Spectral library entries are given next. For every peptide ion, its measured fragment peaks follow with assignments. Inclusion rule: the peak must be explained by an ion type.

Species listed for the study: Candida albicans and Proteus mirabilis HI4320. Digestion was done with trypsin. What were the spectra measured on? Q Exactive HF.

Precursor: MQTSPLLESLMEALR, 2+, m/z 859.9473
1459.7733 (4280) = y(13)+
1358.7288 (3291) = y(12)+
1271.6995 (10000) = y(11)+
1061.5697 (4050) = y(9)+
948.4746 (5693) = y(8)+
819.4374 (3591) = y(7)+
411.2601 (1298) = internal-SPLL
359.2345 (1365) = y(3)+
343.1440 (1538) = b(3)-H2O+
330.1675 (1489) = internal-LES
260.1054 (5830) = b(2)+
243.0802 (1831) = b(2)-NH3+
175.1189 (5244) = y(1)+
158.0920 (1427) = y(1)-NH3+
Assignment confidence: almost certain

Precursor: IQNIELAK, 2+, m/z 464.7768
815.4464 (1493) = y(7)+
798.4309 (3975) = y(7)-NH3+
687.3958 (3435) = y(6)+
573.3633 (1503) = y(5)+
485.2363 (2305) = internal-QNIE
470.2598 (1588) = internal-NIEL
460.2741 (3967) = y(4)+
443.2552 (1116) = y(4)-NH3+
442.2661 (1669) = y(4)-H2O+
357.1752 (8257) = internal-NIE
356.1892 (1691) = b(3)+
339.1657 (4304) = b(3)-NH3+
331.2332 (7456) = y(3)+
242.1490 (3235) = b(2)+
225.1218 (2732) = b(2)-NH3+
218.1506 (6128) = y(2)+
200.1387 (8267) = y(2)-H2O+
147.1124 (7876) = y(1)+
130.0859 (5933) = y(1)-NH3+
129.1021 (10000) = y(1)-H2O+
Assignment confidence: almost certain

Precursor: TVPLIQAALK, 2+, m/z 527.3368
853.5457 (1398) = y(8)+
756.4888 (1294) = y(7)+
643.4157 (2607) = y(6)+
530.3296 (783) = y(5)+
452.2871 (748) = internal-PLIQ
402.2754 (1151) = y(4)+
324.2269 (714) = internal-PLI
313.1865 (899) = internal-IQA
271.1414 (968) = internal-QAA
270.1809 (1091) = a(3)+
201.1232 (991) = b(2)+
173.1281 (10000) = a(2)+
147.1125 (1611) = y(1)+
130.0863 (1333) = y(1)-NH3+
129.1023 (2354) = y(1)-H2O+
Assignment confidence: almost certain

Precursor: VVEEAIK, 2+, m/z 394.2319
688.3885 (2437) = y(6)+
589.3198 (4155) = y(5)+
571.3086 (1587) = y(5)-H2O+
460.2762 (1549) = y(4)+
443.2132 (375) = internal-EEAI
442.2708 (683) = y(4)-H2O+
429.1975 (2710) = internal-VEEA
358.1599 (1565) = internal-VEE
331.2337 (2192) = y(3)+
330.1300 (5376) = internal-EEA
312.1191 (3250) = internal-EEA-H2O
260.1971 (2839) = y(2)+
242.1864 (344) = y(2)-H2O+
199.1440 (1185) = b(2)+
171.1493 (10000) = a(2)+
147.1129 (5864) = y(1)+
130.0866 (3870) = y(1)-NH3+
129.1025 (4941) = y(1)-H2O+
Assignment confidence: almost certain

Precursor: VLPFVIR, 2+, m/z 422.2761
631.3948 (7466) = y(5)+
534.3384 (10000) = y(4)+
387.2732 (6021) = y(3)+
185.1658 (5938) = a(2)+
Assignment confidence: almost certain